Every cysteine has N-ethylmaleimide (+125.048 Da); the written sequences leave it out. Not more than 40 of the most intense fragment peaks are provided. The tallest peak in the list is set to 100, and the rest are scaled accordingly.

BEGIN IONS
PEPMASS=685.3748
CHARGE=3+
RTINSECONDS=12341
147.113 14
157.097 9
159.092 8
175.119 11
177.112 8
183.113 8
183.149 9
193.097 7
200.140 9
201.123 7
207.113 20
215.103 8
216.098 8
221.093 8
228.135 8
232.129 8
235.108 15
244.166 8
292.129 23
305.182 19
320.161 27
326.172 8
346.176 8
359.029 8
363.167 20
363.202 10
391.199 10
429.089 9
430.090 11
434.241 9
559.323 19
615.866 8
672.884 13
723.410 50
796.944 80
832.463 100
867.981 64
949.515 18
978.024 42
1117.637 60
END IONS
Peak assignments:
y1: 147.113
b2: 157.097
int. GY-CO: 193.097
int. NL-CO: 200.140
y4-NH3²⁺: 201.123
int. YA-CO: 207.113
int. TN: 216.098
int. GY: 221.093
int. NL: 228.135
int. YA: 235.108
int. GYA: 292.129
y3: 305.182
b3: 320.161
int. FTN: 363.167
a4: 363.202
b4: 391.199
y10²⁺: 559.323
y11²⁺: 615.866
y12²⁺: 672.884
y13²⁺: 723.410
y14²⁺: 796.944
y15²⁺: 832.463
y16²⁺: 867.981
y17²⁺: 949.515
y18²⁺: 978.024
y10: 1117.637
Leading candidate: VGYAAFTNLPGFREIIGTK, firm
Modified residues: none; Bond coverage: 11 of 18; Stretches of unproven order: P10-I16, G17-T18

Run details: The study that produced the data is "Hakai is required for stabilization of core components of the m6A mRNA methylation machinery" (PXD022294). Biological source: Drosophila melanogaster. Sample details: strain: S2R+; material: cells; genotype: control knockdown (lacZ dsRNA). The enzyme used for digestion was trypsin. MS2 spectra: HCD, acquired on Q Exactive Plus.